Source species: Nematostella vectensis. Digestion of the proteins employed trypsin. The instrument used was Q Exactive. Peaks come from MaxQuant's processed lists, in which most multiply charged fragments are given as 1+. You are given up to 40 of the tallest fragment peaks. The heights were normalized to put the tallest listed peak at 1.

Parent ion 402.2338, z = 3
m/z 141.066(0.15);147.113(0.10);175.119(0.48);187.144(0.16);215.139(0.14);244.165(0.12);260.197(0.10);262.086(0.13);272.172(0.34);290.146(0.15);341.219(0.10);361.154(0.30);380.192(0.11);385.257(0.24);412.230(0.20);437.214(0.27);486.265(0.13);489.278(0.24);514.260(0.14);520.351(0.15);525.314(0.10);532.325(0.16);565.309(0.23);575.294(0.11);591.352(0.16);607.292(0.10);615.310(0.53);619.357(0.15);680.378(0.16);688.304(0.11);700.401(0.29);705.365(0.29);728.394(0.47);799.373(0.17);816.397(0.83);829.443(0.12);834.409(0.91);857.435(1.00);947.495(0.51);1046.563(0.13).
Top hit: GRPTLC[Carbamidomethyl]FLLK (prob. 90%)
Elemental formula: C55H93N15O13S; Calculated monoisotopic mass: 1203.6798 Da; Mass error: -0.2 ppm; Matched intensity: 9%; Cleavages seen: 6 of 9; Source protein: Phosphorylase b kinase regulatory subunit (NEMVEDRAFT_v1g89577, A7RPX3); Protein positions: 502-511; Observed mass: 1203.680 Da
Fragment assignments:
147.113	y1
260.197	y2
187.144	y3++
520.351	y4
680.378	y5
412.230	b4
525.314	b5